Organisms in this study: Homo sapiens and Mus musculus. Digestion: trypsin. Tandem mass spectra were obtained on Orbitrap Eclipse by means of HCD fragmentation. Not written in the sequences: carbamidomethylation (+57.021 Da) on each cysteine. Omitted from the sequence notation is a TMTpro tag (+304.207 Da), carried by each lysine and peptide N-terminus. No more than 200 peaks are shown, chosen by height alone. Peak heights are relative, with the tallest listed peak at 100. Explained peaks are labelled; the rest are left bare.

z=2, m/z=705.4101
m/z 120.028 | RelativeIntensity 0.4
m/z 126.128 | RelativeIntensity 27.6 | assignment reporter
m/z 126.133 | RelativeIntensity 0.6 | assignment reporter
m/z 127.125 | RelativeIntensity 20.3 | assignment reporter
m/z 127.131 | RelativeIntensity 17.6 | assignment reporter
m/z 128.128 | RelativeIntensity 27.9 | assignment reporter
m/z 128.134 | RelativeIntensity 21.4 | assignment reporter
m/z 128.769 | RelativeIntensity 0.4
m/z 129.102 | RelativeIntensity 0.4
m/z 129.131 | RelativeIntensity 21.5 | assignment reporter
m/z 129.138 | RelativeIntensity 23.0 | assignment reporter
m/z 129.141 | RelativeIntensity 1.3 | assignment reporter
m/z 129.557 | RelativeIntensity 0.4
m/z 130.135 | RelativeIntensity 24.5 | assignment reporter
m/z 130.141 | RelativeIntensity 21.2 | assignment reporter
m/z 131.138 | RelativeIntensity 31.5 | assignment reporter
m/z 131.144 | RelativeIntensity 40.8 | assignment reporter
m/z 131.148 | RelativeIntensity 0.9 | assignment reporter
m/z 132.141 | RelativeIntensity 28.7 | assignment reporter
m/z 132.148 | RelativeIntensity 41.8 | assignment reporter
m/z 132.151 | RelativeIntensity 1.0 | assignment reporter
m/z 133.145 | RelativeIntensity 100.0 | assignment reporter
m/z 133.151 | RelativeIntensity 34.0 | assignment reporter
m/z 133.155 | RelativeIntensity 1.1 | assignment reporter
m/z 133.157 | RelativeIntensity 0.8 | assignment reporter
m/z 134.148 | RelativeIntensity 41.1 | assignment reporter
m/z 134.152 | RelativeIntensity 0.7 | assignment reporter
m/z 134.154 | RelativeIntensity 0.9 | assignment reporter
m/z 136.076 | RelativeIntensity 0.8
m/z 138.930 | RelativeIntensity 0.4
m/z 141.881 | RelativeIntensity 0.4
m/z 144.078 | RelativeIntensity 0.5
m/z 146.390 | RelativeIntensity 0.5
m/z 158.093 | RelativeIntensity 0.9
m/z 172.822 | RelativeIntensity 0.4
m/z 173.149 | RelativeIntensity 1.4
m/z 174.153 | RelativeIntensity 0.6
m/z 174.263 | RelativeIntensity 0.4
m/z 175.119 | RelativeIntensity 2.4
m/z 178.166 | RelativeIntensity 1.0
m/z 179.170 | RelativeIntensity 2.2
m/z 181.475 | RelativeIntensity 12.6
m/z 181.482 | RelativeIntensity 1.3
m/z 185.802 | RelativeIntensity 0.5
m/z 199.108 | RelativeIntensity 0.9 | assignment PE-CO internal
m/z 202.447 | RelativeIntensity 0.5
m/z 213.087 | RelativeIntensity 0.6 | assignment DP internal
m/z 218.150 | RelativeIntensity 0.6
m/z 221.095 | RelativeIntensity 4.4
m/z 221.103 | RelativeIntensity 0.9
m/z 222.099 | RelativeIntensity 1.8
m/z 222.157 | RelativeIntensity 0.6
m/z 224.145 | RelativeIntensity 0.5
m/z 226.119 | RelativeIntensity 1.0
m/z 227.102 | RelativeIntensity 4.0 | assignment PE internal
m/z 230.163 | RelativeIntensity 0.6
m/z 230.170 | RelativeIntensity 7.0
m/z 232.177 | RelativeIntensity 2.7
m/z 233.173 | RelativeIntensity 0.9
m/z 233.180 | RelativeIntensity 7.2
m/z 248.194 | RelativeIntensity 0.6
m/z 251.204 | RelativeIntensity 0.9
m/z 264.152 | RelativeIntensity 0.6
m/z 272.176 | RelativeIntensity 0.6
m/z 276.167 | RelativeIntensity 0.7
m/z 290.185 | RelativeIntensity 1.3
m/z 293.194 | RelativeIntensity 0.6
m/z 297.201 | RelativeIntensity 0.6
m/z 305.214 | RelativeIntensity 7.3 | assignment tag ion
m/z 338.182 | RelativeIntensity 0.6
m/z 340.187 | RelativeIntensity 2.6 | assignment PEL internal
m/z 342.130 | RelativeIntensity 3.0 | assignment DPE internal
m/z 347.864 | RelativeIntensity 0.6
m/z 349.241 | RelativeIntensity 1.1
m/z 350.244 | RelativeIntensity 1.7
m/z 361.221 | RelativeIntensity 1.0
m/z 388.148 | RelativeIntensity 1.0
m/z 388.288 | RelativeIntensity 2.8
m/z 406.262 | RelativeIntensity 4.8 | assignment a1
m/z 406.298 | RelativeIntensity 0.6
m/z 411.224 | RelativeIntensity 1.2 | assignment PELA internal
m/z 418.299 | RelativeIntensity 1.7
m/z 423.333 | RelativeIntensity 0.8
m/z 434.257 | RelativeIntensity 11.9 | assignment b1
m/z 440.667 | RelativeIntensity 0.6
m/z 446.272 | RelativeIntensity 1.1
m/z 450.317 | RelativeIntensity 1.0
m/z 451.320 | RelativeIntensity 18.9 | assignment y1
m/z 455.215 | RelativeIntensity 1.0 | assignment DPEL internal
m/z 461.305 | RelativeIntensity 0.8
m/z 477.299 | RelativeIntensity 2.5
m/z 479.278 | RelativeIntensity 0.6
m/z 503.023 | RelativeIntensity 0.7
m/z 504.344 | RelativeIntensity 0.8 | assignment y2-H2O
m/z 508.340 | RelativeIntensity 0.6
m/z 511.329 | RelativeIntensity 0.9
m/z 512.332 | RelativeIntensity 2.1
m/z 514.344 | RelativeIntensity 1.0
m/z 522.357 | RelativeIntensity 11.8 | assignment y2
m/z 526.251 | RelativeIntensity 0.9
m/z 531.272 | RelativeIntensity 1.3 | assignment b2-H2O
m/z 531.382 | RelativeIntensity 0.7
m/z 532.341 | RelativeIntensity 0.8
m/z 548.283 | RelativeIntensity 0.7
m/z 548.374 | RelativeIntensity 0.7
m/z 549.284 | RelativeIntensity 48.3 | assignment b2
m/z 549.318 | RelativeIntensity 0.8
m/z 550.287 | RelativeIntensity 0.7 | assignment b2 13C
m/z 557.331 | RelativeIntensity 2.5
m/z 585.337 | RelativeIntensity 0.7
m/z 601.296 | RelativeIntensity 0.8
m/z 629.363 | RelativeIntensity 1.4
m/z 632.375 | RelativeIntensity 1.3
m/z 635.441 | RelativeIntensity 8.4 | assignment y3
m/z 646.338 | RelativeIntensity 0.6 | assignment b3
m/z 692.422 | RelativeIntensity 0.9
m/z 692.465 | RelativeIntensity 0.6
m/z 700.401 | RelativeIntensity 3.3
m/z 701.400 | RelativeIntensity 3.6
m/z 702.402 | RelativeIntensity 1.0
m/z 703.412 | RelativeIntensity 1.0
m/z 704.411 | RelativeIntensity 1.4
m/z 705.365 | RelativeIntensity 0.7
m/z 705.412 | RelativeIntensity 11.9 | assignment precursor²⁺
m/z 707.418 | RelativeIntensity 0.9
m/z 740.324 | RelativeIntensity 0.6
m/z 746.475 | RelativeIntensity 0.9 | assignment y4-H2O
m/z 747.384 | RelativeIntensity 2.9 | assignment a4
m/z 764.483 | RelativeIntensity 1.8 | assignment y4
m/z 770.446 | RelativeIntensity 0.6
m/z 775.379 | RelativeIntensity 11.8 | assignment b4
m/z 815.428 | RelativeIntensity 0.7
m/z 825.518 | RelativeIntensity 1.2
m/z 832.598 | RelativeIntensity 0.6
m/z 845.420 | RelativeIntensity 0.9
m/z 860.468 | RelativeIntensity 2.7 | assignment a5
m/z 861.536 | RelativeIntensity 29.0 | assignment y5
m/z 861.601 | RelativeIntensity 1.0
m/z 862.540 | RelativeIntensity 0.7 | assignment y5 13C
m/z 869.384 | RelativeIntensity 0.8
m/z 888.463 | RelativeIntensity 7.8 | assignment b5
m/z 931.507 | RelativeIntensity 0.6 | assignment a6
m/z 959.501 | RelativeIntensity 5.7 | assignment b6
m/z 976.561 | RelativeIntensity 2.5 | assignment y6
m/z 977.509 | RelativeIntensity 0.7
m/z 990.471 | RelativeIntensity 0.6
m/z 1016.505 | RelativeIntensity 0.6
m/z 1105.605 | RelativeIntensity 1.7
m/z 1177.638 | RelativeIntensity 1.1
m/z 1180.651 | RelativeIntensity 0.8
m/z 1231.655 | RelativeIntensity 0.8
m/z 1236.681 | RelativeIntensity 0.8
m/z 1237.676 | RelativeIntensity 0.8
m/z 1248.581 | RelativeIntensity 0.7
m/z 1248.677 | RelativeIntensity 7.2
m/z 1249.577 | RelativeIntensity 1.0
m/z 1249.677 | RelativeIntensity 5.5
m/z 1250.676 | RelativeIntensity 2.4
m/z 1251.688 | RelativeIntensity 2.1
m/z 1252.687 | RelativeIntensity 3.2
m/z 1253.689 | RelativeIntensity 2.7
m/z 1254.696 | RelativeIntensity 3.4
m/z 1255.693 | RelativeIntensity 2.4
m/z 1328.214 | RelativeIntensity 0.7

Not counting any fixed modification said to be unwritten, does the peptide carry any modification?
No, none to report.

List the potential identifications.
EDPELAK
Est. probability: 99%
Next best: -

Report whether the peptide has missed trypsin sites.
Zero missed sites.

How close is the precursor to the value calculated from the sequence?
Calculated m/z 705.4102 implies an error of -0.2 ppm.

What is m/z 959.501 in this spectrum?
For m/z 959.501, the assignment is b6: the first 6 residues (EDPELA), charge 1+.

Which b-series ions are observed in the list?
b1, b2, b3, b4, b5 and b6.